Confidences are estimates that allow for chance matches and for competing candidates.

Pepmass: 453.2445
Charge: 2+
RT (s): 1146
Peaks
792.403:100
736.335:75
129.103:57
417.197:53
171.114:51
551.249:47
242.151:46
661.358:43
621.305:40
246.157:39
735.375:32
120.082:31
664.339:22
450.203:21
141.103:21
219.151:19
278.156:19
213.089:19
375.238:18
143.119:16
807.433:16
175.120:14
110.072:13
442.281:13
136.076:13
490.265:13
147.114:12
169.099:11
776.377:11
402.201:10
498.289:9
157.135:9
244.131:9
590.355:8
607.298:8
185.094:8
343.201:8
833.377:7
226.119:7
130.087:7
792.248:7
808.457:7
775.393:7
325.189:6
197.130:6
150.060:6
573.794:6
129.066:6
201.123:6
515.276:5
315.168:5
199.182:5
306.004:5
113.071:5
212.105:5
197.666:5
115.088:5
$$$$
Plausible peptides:
#1 IGALTGDKM: high
Molecular formula: C38H68N10O13S; Mass error: +6.2 ppm; Cleavages seen: 7 of 8; Termini: one end was not made by the enzyme
Peak labels: y1 (150.060), y2 (278.156), y4 (450.203), y5 (551.249), y6 (664.339), y7 (735.375), y8 (792.403), b2 (171.114), b3 (242.151), a2 (143.119), int. GALT (343.201), int. TGDK (402.201)

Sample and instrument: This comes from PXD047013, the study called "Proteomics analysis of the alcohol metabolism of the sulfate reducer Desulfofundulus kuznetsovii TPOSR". Species of origin: Desulfofundulus sp. TPOSR. The sample: strain: TPOSR (DSM 110707); genome: GCF_011393055.1; material: cells; treatment: lactate (20 mM) as electron donor; time: mid-exponential phase. The digest was prepared with trypsin. The mass spectrometer used was Orbitrap Exploris 480, with HCD as the fragmentation method.